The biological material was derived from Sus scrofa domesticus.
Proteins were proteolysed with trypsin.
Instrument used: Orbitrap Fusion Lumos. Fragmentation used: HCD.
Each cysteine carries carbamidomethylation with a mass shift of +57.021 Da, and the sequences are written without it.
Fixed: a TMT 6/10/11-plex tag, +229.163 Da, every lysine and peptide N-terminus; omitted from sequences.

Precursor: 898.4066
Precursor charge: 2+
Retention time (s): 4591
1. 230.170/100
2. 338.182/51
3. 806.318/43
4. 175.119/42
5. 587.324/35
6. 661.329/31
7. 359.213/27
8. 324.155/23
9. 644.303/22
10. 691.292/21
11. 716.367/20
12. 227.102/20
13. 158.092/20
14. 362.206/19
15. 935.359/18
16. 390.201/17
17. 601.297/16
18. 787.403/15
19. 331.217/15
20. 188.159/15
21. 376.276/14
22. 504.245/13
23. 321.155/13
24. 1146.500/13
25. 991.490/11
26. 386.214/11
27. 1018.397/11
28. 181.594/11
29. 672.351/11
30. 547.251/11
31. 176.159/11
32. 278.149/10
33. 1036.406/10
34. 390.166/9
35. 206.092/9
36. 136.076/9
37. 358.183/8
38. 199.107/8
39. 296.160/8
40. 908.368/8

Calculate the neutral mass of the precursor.
Using (m/z − 1.00728) × 2, the mass is 1794.799 Da.

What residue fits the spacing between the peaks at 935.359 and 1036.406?
The match is threonine (T): gap 101.047, residue mass 101.048.

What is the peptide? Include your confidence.
CGEDDETVPPEYR (99%)

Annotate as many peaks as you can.
  136.076 imm Y
  158.092 y1-NH3
  175.119 y1
  199.107 int(PE-CO)
  227.102 int(PE)
  230.170 tag ion
  321.155 y2-NH3
  324.155 int(PPE)
  338.182 y2
  362.206 a1
  390.166 int(PEY)
  390.201 b1
  547.251 y4-NH3
  644.303 y5-NH3
  661.329 y5
  691.292 b4
  806.318 b5
  935.359 b6
  1018.397 b7-H2O
  1036.406 b7

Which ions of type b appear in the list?
b1, b4, b5, b6 and b7.